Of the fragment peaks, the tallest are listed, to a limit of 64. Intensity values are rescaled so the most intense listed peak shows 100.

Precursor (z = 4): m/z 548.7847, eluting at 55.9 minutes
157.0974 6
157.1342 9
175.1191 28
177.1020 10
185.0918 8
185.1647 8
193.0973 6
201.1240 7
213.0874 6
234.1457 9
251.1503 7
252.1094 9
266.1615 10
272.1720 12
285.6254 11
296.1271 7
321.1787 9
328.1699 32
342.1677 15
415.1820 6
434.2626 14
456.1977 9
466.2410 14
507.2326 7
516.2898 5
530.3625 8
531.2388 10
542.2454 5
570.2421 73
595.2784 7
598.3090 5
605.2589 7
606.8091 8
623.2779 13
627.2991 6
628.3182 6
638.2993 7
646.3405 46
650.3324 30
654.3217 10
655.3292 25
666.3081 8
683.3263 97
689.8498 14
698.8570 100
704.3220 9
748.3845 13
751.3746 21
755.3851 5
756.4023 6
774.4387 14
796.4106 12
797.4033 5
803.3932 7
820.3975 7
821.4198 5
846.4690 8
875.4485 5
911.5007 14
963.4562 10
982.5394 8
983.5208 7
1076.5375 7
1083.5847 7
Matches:
#1 (cam)-FNHNLLPSETAHKPDLSSK (confidence 35%)
#2 FNH(cam)NLLPSETAHKPDLSSK (confidence 35%)
Observed mass: 2191.110 Da
Identified fragments under the best match: 234.1457: y2, 321.1787: y3, 434.2626: y4, 646.3405: y6, 774.4387: y7, 911.5007: y8, 982.5394: y9, 1083.5847: y10, 606.8091: y11²⁺, 650.3324: y12²⁺, 698.8570: y13²⁺, 466.2410: y13³⁺, 456.1977: b3, 570.2421: b4, 285.6254: b4²⁺, 683.3263: b5, 342.1677: b5²⁺, 796.4106: b6, 598.3090: y11-NH3²⁺, 689.8498: y13-H2O²⁺, 666.3081: b5-NH3, 875.4485: b7-H2O, 963.4562: b8-NH3, 177.1020: a1, 542.2454: a4, 655.3292: a5, 157.0974: int PS-CO, 185.0918: int PS, 201.1240: int LS, 213.0874: int PD, 252.1094: int NH, 266.1615: int HK, 415.1820: int PSET, 623.2779: int PSETAH

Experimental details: Species: Homo sapiens. Recorded for this sample: material: cells; extract: anti-Flag immunoprecipitation. Proteins were subjected to digestion with trypsin. MS2 spectra: HCD, acquired on Q Exactive HF.